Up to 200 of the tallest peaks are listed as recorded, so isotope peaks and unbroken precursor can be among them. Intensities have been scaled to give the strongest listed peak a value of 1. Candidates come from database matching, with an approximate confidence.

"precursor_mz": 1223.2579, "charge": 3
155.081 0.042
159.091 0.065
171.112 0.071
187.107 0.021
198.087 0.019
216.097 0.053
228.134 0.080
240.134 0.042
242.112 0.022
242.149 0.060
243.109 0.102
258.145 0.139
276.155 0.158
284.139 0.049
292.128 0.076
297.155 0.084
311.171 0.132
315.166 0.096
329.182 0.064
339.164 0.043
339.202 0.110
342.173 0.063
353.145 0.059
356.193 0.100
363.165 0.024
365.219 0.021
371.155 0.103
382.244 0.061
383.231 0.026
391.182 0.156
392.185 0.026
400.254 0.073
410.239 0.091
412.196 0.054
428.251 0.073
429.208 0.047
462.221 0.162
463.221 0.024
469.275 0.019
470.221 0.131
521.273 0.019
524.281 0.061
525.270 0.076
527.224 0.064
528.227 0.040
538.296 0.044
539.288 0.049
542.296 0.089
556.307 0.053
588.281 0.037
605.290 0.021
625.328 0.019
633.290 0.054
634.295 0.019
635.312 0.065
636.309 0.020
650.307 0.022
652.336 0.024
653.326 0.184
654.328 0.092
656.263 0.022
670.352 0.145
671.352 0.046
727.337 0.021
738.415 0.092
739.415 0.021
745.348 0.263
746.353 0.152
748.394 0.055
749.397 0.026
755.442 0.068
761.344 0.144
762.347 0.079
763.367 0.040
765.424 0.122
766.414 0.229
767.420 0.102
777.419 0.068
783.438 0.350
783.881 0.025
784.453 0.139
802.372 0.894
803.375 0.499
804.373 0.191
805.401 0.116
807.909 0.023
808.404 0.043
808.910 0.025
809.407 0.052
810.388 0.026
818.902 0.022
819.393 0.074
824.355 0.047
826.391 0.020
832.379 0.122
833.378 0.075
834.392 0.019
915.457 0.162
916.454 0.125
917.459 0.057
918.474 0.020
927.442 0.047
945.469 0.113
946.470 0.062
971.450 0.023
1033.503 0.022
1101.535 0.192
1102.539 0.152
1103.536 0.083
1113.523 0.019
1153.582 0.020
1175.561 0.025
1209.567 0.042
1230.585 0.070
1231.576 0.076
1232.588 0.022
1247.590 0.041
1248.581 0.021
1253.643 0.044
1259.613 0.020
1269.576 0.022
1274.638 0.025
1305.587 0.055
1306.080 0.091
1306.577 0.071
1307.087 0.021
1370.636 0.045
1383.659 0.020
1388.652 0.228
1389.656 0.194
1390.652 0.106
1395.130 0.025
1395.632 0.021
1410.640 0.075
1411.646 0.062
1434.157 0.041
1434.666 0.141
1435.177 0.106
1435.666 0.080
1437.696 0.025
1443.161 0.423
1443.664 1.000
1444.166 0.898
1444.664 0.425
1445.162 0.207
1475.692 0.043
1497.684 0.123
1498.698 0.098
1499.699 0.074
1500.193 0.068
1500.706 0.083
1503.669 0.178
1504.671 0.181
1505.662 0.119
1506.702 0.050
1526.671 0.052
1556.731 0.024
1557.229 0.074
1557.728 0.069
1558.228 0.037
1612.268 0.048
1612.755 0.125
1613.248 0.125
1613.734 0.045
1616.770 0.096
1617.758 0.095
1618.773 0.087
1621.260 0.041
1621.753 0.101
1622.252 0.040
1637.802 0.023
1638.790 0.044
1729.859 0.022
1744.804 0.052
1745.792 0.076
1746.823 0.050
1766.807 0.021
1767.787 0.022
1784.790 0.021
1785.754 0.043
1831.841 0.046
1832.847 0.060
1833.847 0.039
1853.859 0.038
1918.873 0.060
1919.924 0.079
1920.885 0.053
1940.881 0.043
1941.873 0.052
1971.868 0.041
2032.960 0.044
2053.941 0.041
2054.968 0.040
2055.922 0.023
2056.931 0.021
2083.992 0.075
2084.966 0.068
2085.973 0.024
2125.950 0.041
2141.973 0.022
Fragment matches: 276.155 [y2]; 391.182 [y3]; 462.221 [y4]; 745.348 [y6]; 802.372 [y7]; 915.457 [y8]; 1101.535 [y9]; 1230.585 [y10]; 1388.652 [y12]; 1503.669 [y13]; 1616.770 [y14]; 1744.804 [y16]; 1831.841 [y17]; 1918.873 [y18]; 1443.161 [y27^2]; 1556.731 [y29^2]; 171.112 [b2]; 242.149 [b3]; 329.182 [b4]; 428.251 [b5]; 556.307 [b6]; 670.352 [b7]; 783.438 [b8]; 1175.561 [b12]; 1274.638 [b13]; 1437.696 [b14]; 258.145 [y2-H2O]; 727.337 [y6-H2O]; 1370.636 [y12-H2O]; 2084.966 [y20-H2O]; 1434.157 [y27-H2O^2]; 1434.666 [y27-NH3^2]; 1612.268 [y30-NH3^2]; 311.171 [b4-H2O]; 410.239 [b5-H2O]; 538.296 [b6-H2O]; 539.288 [b6-NH3]; 652.336 [b7-H2O]; 653.326 [b7-NH3]; 765.424 [b8-H2O]; 766.414 [b8-NH3]; 400.254 [a5]; 755.442 [a8]; 155.081 [int PG]; 187.107 [int SV]; 198.087 [int GAS-H2O]; 216.097 [int GAS]; 228.134 [int VQ]; 242.112 [int PGS]; 243.109 [int QN]; 284.139 [int PW]; 292.128 [int YQ]; 297.155 [int SVQ-H2O]; 315.166 [int SVQ]; 356.193 [int QNI]; 363.165 [int YQA]; 412.196 [int GPWA]; 429.208 [int SVQN]; 159.091 [immonium W]; 392.185 [y3 M+1]; 463.221 [y4 M+1]; 654.328 [b7-NH3 M+1]; 671.352 [b7 M+1]; 746.353 [y6 M+1]; 767.420 [b8-NH3 M+1]; 803.375 [y7 M+1]; 804.373 [y7 M+2]; 916.454 [y8 M+1]; 917.459 [y8 M+2]; 1102.539 [y9 M+1]; 1103.536 [y9 M+2]; 1389.656 [y12 M+1]; 1390.652 [y12 M+2]; 1435.177 [y27-NH3^2 M+1]; 1435.666 [y27-NH3^2 M+2]; 1443.664 [y27^2 M+1]; 1444.166 [y27^2 M+2]; 1444.664 [y27^2 M+3]; 1504.671 [y13 M+1]; 1505.662 [y13 M+2]; 1557.229 [y29^2 M+1]; 1557.728 [y29^2 M+2]; 1558.228 [y29^2 M+3]; 1832.847 [y17 M+1]; 1833.847 [y17 M+2]; 2085.973 [y20-H2O M+1]
Rank 1: LGASVQNIPGSEVYQALSSGAIDGTEWIGPWADEK plus a sodium ion in place of a proton (+21.982 Da), site not determined
Match confidence: 90%
Protein: Bacterial extracellular solute-binding protein, family 7 (SPO2573, Q5LQB9)
Organism: Ruegeria pomeroyi
Observed mass: 3666.752 Da

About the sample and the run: The study covers Alteromonas macleodii and Ruegeria pomeroyi DSS-3. Experimental condition: strain: DSS-3; material: cells; medium: acetate. The peptides result from digestion with trypsin. The peptides were measured on Orbitrap Fusion.